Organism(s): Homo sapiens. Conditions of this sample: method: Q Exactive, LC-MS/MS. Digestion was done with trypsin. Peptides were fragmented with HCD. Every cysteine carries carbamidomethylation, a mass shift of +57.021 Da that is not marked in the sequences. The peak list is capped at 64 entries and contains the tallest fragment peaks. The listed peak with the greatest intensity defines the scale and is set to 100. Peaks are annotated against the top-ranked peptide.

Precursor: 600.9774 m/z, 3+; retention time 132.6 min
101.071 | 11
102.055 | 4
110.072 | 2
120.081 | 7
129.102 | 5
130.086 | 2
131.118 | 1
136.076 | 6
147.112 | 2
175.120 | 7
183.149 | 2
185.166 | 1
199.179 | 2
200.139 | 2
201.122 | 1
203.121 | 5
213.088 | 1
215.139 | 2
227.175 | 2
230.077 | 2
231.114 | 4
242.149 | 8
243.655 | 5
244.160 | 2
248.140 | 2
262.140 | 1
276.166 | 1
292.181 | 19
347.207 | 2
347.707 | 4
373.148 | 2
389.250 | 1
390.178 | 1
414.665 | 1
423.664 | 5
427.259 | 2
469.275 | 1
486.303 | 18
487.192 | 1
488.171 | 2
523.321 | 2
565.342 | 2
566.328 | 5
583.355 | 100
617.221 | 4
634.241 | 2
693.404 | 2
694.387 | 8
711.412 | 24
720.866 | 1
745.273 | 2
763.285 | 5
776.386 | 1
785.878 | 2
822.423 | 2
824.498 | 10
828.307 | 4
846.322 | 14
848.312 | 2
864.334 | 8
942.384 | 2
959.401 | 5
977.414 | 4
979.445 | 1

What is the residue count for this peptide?
It contains 15 residues.

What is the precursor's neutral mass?
1799.910 Da, from (m/z − 1.00728) × 3.

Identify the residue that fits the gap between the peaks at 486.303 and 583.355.
The step is 97.052; proline (P) has residue mass 97.053 and matches it.

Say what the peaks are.
y1 +R 175.120, y2 +T 276.166, y3 +L 389.250, y4 +P 486.303, y4^2+ 243.655, y5 +P 583.355, y5^2+ 292.181, y6 +Q 711.412, y7 +L 824.498, b3 +QFN 390.178, b5 +DE 634.241, b6 +E 763.285, b7 +T 864.334, b8 +L 977.414, y4-NH3 469.275, y5-H2O 565.342, y5-NH3 566.328, y6-H2O 693.404, y6-NH3 694.387, y6-H2O^2+ 347.207, b3-NH3 373.148, b4-H2O 487.192, b5-NH3 617.221, b6-H2O 745.273, b7-H2O 846.322, b8-H2O 959.401, a1 101.071, a2 248.140, int LL-CO 199.179, int TL 215.139, int LL 227.175, int ND 230.077, int LQ 242.149, immonium E 102.055, immonium F 120.081

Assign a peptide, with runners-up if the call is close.
QFNDEETLLQPPLTR [almost certain, 99%]

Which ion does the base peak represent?
m/z 583.355 is assigned as y5, that is, the last 5 residues (PPLTR), charge 1+.

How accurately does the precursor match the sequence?
The mass error is +2.8 ppm, as the calculated m/z is 600.9757.